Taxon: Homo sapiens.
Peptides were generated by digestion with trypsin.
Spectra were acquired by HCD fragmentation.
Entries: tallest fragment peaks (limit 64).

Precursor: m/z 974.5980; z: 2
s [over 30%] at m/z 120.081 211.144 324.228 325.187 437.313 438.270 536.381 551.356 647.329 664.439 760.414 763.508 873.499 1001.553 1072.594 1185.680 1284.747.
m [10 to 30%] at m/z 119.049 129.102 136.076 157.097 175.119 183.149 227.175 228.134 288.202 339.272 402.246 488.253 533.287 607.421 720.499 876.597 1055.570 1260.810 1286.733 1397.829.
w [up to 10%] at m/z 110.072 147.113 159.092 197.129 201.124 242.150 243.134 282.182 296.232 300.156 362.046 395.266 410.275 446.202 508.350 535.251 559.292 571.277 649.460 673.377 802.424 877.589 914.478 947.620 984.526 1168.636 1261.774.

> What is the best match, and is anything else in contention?
[Carbamyl]-LAPLLLVLAQLINMNLR
Assignment confidence: almost certain, 99%
Competing matches: none in contention

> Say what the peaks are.
a1	129.102
b1	157.097
y1	175.119
int. PL-CO	183.149
int. PL	211.144
int. LL	227.175
b2	228.134
int. QL	242.150
int. APL	282.182
y2	288.202
int. PLL	324.228
b3	325.187
int. APLL	395.266
y3	402.246
a4	410.275
int. PLLL	437.313
b4	438.270
y4	533.287
int. PLLLV	536.381
b5	551.356
y5	647.329
int. PLLLVL	649.460
b6	664.439
y6	760.414
b7	763.508
y7	873.499
b8	876.597
b9	947.620
y8-NH3	984.526
y8	1001.553
y9-NH3	1055.570
y9	1072.594
y10	1185.680
y11	1284.747
y12	1397.829

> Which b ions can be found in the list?
b1, b2, b3, b4, b5, b6, b7, b8 and b9.

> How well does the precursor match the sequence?
The computed m/z is 974.5924; the error is therefore +5.7 ppm.